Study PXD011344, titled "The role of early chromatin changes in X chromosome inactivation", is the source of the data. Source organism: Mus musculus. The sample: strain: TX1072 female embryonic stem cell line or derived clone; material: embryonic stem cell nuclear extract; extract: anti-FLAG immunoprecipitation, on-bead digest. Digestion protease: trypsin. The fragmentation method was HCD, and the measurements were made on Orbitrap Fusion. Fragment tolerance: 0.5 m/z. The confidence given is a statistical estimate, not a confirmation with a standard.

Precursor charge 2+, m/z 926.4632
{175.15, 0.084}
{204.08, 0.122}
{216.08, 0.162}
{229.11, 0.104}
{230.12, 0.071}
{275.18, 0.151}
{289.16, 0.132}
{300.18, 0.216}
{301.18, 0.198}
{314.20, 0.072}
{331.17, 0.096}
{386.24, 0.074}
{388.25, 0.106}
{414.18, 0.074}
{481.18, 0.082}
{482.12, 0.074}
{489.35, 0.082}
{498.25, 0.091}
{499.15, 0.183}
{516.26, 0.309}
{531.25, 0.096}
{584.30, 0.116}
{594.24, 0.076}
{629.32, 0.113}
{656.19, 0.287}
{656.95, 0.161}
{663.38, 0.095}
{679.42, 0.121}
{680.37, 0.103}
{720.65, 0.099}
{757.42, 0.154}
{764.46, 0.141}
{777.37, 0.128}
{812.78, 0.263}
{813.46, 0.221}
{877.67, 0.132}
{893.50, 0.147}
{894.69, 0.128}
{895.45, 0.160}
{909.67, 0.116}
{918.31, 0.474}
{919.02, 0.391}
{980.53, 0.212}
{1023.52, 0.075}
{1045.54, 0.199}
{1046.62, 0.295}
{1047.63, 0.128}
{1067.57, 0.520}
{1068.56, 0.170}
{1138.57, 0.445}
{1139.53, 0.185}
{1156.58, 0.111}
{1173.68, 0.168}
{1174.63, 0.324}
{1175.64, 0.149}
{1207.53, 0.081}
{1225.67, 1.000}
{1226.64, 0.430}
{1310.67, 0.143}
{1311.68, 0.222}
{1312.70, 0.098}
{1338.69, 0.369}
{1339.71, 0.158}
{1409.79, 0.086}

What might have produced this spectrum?
VEALEHQSQGLELENR
Reliability: firm, 99%
Next best: none

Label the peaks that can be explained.
175.15: y1
289.16: y2
531.25: y4
1045.54: y9
1173.68: y10
1310.67: y11
656.19: y11++
720.65: y12++
812.78: y14++
229.11: b2
300.18: b3
679.42: b6
813.46: y7-NH3
1156.58: y10-NH3
1174.63: b11-H2O
918.31: precursor-NH3++
1175.64: b11-H2O isotope

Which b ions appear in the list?
b2, b3 and b6.

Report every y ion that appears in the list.
y1, y2, y4, y9, y10, y11, y12 and y14.